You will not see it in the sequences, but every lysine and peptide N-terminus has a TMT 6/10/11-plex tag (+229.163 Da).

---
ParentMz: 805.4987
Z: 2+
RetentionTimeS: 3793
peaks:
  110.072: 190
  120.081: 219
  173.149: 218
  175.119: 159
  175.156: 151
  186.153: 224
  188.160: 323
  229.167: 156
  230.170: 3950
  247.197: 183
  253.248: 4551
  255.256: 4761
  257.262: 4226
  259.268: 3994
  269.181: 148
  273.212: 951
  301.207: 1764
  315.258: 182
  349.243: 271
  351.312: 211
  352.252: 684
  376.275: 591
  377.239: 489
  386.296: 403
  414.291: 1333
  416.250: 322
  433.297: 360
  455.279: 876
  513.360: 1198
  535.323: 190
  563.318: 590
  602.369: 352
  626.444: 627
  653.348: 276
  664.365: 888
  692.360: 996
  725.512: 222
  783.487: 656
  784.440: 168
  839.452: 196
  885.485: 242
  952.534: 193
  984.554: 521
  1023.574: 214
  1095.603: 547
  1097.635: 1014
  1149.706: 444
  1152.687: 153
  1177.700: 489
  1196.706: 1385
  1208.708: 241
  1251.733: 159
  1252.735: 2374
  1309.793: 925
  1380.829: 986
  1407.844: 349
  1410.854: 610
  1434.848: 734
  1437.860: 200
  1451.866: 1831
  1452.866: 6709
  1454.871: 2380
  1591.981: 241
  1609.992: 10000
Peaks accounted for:
- y(1) +K, 376.275
- y(2) +G, 433.297
- y(5) +VTE(na), 784.440
- y(6) +T, 885.485
- y(7) +V, 984.554
- y(8) +I, 1097.635
- y(9) +V, 1196.706
- y(10) +I, 1309.793
- b(1) +A, 301.207
- b(2) +I, 414.291
- b(3) +V, 513.360
- b(4) +I, 626.444
- b(5) +V, 725.512
- b(9), 1177.700
- a(1), 273.212
- a(2), 386.296
- a(9), 1149.706
- p, 1609.992
- tag ion, 230.170
Best candidate: AIVIVTVTEGK, carrying a sodium ion in place of a proton (+21.982 Da) at an undetermined site
Match confidence: 90%
Precursor neutral mass: 1608.983 Da

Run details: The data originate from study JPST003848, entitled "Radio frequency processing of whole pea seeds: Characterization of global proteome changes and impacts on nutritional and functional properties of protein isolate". The sample material stems from Lathyrus oleraceus subsp. oleraceus. Recorded for this sample: material: seed protein isolate. Digest: trypsin. Which instrument? Q Exactive.